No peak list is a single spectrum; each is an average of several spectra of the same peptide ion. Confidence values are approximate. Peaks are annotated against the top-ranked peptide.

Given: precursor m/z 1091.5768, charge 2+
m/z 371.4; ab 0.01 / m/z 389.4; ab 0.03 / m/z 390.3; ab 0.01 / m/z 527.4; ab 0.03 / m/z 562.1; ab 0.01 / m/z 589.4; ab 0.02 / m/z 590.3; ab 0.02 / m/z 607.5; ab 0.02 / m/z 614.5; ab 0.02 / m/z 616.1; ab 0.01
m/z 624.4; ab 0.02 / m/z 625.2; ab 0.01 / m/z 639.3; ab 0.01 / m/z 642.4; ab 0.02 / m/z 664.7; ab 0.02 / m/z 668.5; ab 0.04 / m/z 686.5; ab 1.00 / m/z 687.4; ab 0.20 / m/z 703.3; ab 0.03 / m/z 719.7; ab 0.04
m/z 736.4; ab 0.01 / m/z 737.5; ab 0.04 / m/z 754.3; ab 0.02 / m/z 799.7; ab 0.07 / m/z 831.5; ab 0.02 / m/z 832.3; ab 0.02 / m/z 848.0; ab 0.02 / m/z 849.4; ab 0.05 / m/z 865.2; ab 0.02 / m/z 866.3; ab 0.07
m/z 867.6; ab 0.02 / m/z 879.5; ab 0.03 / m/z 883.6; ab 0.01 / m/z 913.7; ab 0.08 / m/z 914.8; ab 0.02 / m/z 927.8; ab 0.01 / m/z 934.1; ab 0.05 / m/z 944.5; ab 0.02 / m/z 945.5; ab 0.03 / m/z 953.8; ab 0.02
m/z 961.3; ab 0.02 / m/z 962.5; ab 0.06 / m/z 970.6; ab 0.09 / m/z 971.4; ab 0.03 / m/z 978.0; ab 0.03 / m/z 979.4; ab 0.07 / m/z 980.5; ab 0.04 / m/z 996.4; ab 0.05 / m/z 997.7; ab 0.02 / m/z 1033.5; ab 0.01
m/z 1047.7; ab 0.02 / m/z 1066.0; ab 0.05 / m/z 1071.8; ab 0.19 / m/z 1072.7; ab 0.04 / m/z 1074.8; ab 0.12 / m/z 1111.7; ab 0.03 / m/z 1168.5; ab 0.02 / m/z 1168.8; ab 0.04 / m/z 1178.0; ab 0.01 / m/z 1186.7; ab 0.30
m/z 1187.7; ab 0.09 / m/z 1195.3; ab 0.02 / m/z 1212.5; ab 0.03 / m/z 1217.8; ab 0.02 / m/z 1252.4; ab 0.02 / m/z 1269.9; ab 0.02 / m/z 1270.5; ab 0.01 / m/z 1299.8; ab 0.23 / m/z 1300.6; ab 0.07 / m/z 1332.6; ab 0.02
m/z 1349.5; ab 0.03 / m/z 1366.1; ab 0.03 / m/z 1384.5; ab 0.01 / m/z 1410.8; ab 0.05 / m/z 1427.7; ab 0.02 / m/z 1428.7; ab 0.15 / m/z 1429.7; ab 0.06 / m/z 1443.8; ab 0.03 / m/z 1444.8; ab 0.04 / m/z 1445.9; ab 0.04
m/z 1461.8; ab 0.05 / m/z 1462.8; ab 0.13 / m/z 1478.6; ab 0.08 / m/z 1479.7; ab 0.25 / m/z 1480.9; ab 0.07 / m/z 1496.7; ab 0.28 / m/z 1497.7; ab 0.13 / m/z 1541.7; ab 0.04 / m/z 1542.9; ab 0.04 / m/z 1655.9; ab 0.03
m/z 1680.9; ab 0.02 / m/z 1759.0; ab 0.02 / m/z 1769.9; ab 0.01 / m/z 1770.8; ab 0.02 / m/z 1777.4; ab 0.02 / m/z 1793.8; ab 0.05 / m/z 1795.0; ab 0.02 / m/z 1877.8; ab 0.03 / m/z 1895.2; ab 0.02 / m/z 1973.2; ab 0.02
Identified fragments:
y_3 +TLR 389.4
y_5 +SL 589.4
y_6 +P 686.5
y_7 +I 799.7
y_8 +N 913.7
y_9 +G 970.6
y_10 +T 1071.8
y_11 +D 1186.7
y_12 +I 1299.8
y_13 +E 1428.7
y_15 +NL 1655.9
b_5 527.4
b_9 996.4
b_10 +D 1111.7
b_11 +T 1212.5
b_14 +GNI 1496.7
b_16 +PS 1680.9
b_17 +L 1793.8
y_6-H2O 668.5
y_11-H2O 1168.8
y_13-H2O 1410.8
b_6-NH3 624.4
b_7-NH3 737.5
b_9-NH3 979.4
b_14-NH3 1479.7
y_6 isotope 687.4
y_8 isotope 914.8
y_9 isotope 971.4
b_9-NH3 isotope 980.5
y_10 isotope 1072.7
y_11 isotope 1187.7
y_13 isotope 1429.7
b_14 isotope 1497.7
b_17 isotope 1795.0
Candidate: LNANNNLEIDTGNIPSLTLR (99%)
Modifications: none
Calculated monoisotopic mass: 2181.1390 Da
Explained intensity: 66%
Organism: Schizosaccharomyces pombe
Order not shown by the fragments: L1-N5, N6-L7, T18-R20

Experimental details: This one is from Schizosaccharomyces pombe. Acquired with CID fragmentation. Fragment m/z values are accurate only to about 0.5.